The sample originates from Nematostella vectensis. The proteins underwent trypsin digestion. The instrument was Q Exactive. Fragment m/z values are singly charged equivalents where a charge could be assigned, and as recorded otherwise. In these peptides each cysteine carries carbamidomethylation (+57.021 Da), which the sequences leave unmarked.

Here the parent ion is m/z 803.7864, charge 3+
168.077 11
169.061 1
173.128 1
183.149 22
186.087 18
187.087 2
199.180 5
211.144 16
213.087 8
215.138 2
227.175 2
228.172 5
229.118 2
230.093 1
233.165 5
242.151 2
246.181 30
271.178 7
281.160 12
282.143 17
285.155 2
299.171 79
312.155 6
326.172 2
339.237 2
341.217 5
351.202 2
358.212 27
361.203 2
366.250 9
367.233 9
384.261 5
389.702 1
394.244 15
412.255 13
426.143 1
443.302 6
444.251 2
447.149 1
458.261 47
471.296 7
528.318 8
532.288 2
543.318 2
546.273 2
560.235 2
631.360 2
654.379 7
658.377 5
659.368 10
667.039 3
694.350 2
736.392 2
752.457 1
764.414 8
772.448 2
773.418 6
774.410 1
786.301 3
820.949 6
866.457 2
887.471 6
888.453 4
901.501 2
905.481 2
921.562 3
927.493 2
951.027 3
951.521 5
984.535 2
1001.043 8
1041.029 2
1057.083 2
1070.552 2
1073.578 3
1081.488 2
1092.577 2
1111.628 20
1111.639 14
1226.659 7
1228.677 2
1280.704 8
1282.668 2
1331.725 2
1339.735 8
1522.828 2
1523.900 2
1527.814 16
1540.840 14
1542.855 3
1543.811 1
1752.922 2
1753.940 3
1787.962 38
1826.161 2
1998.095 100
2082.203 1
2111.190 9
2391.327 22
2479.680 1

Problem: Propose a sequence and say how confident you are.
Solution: {"QGLIPIFIGMIDPLKDSIPDVK": 0.99}

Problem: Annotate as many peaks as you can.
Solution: {"1998.095": "y18", "299.171": "b3", "458.261": "y4", "1787.962": "y16", "246.181": "y2", "358.212": "internal-PIF", "183.149": "internal-IP-CO", "186.087": "b2", "282.143": "b3-NH3", "211.144": "internal-IP", "1527.814": "y14", "394.244": "b4-H2O", "1111.639": "y10", "412.255": "b4", "281.160": "b3-H2O", "168.077": "b2-H2O", "2111.190": "y19", "764.414": "y14²⁺", "213.087": "internal-DP", "1339.735": "y12", "1280.704": "b12-H2O", "528.318": "internal-PIFIG", "271.178": "a3", "471.296": "internal-IPIF", "1226.659": "y11", "654.379": "internal-PLKDSI", "312.155": "internal-PDV", "820.949": "y15²⁺", "228.172": "y2-H2O", "199.180": "internal-LI-CO", "658.377": "y6", "951.521": "y17²⁺ 13C", "384.261": "a4", "921.562": "b9-H2O", "1073.578": "b20-H2O²⁺", "951.027": "y17²⁺", "901.501": "y8", "229.118": "internal-ID", "227.175": "internal-LI", "339.237": "internal-PLK", "326.172": "internal-IDP", "361.203": "y3", "169.061": "b2-NH3"}

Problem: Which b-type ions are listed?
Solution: b2, b3 and b4.

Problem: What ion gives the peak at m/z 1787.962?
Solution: m/z 1787.962 is labelled y16, which refers to the last 16 residues (FIGMIDPLKDSIPDVK), charge 1+.